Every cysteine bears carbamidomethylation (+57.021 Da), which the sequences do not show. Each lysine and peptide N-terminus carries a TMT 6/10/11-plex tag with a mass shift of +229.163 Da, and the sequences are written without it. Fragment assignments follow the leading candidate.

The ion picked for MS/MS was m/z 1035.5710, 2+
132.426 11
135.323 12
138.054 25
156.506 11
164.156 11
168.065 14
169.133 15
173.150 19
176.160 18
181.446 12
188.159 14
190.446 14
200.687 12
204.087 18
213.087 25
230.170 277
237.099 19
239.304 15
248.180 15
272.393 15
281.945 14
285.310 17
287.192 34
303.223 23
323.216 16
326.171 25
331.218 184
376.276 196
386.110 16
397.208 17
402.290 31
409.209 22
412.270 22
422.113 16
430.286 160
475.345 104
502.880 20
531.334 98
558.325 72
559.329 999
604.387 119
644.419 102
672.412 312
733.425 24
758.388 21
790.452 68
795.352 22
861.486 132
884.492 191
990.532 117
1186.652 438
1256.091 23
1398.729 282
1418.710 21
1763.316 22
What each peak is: int(PD) = 213.09, intact tag = 230.17, a1 = 303.22, int(IPD) = 326.17, b1 = 331.22, y1 = 376.28, int(PVEA) = 397.21, a2 = 402.29, int(PDPV) = 409.21, b2 = 430.29, y2 = 475.35, a3 = 531.33, b3 = 559.33, y3 = 604.39, a4 = 644.42, b4 = 672.41, y4 = 733.43, y5 = 790.45, y6 = 861.49, b6 = 884.49, y7 = 990.53, y9 = 1186.65, y11 = 1398.73
Possible sequences:
  TVEIPDPVEAGEEVK - confident
Error: -1.1 ppm
Share of listed intensity explained: 87%
Backbone bonds with an ion: 12 of 14
Neutral mass: 2069.127 Da

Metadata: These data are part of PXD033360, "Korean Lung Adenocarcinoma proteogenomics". Taxon: Homo sapiens. Proteolytic enzyme: trypsin. Run on Q Exactive, fragmented with HCD.